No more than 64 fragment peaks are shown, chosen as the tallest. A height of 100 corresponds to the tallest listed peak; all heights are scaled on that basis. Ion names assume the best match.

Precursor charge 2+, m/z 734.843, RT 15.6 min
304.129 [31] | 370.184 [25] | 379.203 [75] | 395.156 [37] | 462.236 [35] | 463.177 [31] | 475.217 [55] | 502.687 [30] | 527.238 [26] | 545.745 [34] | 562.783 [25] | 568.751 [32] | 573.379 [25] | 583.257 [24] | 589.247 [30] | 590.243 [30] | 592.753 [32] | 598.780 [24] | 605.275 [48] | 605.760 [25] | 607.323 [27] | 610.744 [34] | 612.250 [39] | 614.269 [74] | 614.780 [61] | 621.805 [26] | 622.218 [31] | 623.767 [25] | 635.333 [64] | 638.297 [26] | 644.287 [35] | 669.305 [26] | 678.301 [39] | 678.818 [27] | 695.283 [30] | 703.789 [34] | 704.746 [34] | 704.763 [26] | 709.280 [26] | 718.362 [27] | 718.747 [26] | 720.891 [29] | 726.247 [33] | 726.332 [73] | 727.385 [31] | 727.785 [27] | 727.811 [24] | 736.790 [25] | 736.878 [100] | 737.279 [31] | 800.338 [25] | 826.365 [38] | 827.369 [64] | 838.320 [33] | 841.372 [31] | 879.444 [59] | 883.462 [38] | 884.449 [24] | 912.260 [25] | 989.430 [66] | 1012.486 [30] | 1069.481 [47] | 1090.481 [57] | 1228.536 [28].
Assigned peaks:
mz,ion
379.203,b3
462.236,b4-H2O
475.217,y4
545.745,y9++
590.243,y5
605.275,y10-H2O++
605.760,y10-NH3++
614.269,y10++
669.305,y11-H2O++
678.301,y11++
726.332,p-NH3++
826.365,y7
879.444,b7
989.430,y8
1090.481,y9
First choice: IQHTYHVDANDR (99%)
Chemical formula: C62H93N21O21; Calculated mass: 1467.6855 Da; Matched intensity: 31%; Cleavages seen: 7 of 11; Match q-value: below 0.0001; Precursor neutral mass: 1467.671 Da; Peptide ends: one end was not made by the enzyme

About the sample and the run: Recorded for this sample: organism: Macaca fascicularis; material: sperm. The protease here was trypsin. Instrument: timsTOF Pro.